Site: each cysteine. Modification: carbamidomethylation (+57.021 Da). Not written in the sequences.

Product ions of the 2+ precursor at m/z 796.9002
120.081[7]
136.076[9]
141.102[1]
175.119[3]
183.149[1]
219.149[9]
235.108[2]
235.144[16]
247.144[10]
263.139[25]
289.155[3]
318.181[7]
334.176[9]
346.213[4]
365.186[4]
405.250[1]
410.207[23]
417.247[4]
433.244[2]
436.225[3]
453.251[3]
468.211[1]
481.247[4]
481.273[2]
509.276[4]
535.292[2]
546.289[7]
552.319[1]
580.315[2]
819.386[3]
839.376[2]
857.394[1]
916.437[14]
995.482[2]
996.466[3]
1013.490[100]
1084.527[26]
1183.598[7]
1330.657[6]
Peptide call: YVFVAPPSADELER
Posterior probability: 99%
Other possibilities: none close
Mods: none
Formula: C73H109N17O23
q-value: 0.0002
Source protein: Guanylate kinase (BJF96_g5847, A0A2J8EIE5)
Ion assignments:
imm. F 120.081
imm. Y 136.076
y1 175.119
internal-VF-CO 219.149
a2 235.144
internal-VF 247.144
b2 263.139
internal-FVA 318.181
internal-VFV 346.213
b3 410.207
y3 417.247
internal-PPSAD 468.211
b4 509.276
y4 546.289
a5 552.319
b5 580.315
y7 819.386
y8 916.437
y9-H2O 995.482
y9-NH3 996.466
y9 1013.490
y10 1084.527
y11 1183.598
y12 1330.657

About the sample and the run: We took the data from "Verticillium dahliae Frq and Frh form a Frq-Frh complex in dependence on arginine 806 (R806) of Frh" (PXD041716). Organism(s): Verticillium dahliae JR2. Sample details: strain: JR2; material: mycelium; medium: simulated xylem medium; time: 2 days; extract: GFP pull-down eluate. The digestion used trypsin. The experiment used Q Exactive HF as its mass spectrometer. The software merged each recognised isotope cluster into one peak at charge 1.